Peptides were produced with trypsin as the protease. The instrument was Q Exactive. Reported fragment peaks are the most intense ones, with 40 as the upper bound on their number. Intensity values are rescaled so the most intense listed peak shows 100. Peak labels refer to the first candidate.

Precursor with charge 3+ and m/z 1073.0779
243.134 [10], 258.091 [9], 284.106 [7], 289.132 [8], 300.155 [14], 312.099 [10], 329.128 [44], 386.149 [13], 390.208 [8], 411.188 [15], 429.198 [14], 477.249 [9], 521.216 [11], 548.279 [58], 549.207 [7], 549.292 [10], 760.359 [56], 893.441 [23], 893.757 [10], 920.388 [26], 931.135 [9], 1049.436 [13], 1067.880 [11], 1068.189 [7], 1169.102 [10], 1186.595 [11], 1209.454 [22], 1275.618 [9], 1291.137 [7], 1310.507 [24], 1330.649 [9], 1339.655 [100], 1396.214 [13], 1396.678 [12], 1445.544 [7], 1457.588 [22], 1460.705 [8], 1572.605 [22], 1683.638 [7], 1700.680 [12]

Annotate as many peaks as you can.
y4 = 390.208; y6 = 548.279; y8 = 760.359; y9 = 920.388; y10 = 1049.436; y11 = 1209.454; y12 = 1310.507; y13 = 1457.588; y14 = 1572.605; y15 = 1700.680; b2 = 258.091; b3 = 329.128; b4 = 386.149; b5 = 549.207; y15-NH3 = 1683.638; a5 = 521.216; int(C[Carbamidomethyl]K) = 289.132

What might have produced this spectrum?
C[Carbamidomethyl]PAGYC[Carbamidomethyl]ENGGYC[Carbamidomethyl]KQDFTC[Carbamidomethyl]EC[Carbamidomethyl]PDGTTGGR (0.99)